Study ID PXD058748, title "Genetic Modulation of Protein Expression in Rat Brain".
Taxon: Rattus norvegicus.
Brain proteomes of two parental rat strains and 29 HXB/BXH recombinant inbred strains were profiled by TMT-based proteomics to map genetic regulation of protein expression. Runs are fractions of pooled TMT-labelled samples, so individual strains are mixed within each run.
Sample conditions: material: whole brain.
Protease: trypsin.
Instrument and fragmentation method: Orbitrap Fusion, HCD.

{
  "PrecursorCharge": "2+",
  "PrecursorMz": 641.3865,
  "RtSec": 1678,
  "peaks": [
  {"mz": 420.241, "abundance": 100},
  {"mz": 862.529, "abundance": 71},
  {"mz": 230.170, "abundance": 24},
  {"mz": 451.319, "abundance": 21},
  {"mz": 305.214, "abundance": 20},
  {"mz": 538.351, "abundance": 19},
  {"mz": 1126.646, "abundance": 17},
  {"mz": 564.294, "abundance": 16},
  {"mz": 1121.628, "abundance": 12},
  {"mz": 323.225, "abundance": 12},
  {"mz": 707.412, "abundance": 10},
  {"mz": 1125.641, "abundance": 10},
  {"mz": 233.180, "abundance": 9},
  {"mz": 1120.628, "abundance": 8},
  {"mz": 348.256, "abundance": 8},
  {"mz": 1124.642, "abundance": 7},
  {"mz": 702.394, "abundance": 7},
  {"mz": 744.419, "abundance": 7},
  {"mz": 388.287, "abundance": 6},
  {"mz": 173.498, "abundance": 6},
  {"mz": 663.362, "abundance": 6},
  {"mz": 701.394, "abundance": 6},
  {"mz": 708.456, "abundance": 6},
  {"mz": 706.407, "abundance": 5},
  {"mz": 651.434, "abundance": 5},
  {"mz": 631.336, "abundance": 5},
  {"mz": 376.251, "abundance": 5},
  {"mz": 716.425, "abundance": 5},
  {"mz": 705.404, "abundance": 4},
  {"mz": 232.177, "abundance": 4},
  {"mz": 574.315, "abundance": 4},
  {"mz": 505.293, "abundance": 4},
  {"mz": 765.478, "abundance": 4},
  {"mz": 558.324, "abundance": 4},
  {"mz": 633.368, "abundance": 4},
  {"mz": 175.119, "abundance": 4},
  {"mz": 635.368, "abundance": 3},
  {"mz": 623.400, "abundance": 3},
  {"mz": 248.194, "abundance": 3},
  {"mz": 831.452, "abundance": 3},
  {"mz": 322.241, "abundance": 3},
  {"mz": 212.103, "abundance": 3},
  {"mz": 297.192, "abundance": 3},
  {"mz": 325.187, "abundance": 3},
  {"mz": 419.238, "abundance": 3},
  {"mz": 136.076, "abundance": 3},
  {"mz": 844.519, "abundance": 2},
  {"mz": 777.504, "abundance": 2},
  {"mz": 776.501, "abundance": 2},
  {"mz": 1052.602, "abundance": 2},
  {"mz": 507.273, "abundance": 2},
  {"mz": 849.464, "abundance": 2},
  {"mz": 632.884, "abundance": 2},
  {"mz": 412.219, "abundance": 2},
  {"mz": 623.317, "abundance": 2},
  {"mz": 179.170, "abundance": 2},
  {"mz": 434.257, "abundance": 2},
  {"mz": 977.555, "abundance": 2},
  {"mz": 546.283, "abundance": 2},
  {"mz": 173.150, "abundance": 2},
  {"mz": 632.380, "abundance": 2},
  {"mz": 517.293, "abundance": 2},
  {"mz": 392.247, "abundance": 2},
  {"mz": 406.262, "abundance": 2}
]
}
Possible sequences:
* (tmtpro)-DPGGLSK(tmtpro) (confidence 0.99)
Chemical formula: C44[13C]14H98N10[15N]4O17; Calculated monoisotopic mass: 1280.7585 Da; Error: -0.1 ppm; Share of listed intensity explained: 54%; Backbone bonds with an ion: 6 of 6; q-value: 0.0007; Stretches of unproven order: none
Fragment assignments:
212.103	internal PGG
305.214	cleaved tag
325.187	internal PGGL
392.247	a1
412.219	internal PGGLS
420.241	b1
451.319	y1
517.293	b2
538.351	y2
574.315	b3
631.336	b4
632.380	parent-H2O++
632.884	parent-H2O++ M+1
651.434	y3
708.456	y4
716.425	a5
744.419	b5
765.478	y5
831.452	b6
844.519	y6-H2O
862.529	y6